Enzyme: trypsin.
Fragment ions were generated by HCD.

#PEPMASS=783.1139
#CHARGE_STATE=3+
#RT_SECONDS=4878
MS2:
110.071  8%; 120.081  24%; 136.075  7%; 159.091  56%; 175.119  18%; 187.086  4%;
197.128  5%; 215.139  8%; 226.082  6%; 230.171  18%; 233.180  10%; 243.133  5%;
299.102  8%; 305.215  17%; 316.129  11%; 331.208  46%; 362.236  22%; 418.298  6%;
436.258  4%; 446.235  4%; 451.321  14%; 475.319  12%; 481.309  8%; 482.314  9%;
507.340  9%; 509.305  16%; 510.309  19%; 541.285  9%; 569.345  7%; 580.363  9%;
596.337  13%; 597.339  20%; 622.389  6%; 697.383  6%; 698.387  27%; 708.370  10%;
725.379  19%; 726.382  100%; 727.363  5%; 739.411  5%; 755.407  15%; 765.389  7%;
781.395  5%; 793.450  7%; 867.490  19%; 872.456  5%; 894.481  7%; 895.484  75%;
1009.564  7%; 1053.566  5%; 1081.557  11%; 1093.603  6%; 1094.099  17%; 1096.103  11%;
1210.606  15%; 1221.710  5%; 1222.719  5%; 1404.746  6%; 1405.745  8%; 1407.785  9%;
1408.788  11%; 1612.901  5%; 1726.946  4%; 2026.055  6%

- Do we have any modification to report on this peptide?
  Yes. To report: a TMTpro tag on the N-terminus and a TMTpro tag on K11.

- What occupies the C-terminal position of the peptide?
  Arginine (R)

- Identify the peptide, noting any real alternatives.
  [TMTpro]-GIFNGFSVTLK[TMTpro]EDGVR - confident

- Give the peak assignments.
  175.119 y1; 331.208 y3; 446.235 y4; 1221.710 y8; 362.236 b1; 475.319 b2; 622.389 b3; 793.450 b5; 120.081 imm F; 305.215 whole tag; 1222.719 y8 M+1